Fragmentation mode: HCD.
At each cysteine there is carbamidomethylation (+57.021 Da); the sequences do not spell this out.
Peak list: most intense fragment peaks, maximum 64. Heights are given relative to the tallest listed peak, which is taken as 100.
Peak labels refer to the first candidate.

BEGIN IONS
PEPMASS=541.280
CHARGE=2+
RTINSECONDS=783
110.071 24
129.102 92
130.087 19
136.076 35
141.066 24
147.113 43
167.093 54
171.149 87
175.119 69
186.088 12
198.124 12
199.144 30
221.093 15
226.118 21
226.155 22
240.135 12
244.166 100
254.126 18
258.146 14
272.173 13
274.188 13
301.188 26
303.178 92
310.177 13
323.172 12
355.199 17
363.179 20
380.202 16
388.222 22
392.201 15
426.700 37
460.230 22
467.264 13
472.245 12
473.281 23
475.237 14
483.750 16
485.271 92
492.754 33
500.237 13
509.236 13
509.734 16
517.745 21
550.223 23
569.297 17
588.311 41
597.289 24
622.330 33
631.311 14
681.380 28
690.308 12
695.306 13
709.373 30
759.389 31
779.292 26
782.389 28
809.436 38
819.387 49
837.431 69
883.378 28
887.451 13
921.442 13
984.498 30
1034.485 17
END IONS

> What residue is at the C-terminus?
K = lysine.

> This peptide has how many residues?
It has 10 residues.

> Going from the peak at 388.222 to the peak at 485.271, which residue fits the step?
The difference is 97.049, which corresponds to proline (P), residue mass 97.053.

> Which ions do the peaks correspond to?
110.071 is imm. H; 129.102 is y1-H2O; 130.087 is y1-NH3; 147.113 is y1; 226.155 is y2-H2O; 244.166 is y2; 301.188 is y3; 323.172 is b3; 363.179 is internal PQH; 380.202 is y7++; 388.222 is y4; 460.230 is b4; 467.264 is y5-H2O; 483.750 is y9-H2O++; 485.271 is y5; 492.754 is y9++; 500.237 is internal PQHH; 569.297 is a5; 597.289 is b5; 622.330 is y6; 759.389 is y7; 887.451 is y8; 984.498 is y9

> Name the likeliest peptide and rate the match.
PPQHHPSGPK
Assignment confidence: 0.99
Alternatives: n/a

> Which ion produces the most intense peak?
m/z 244.166 is identified as y2, representing the last 2 residues (PK), charge 1+.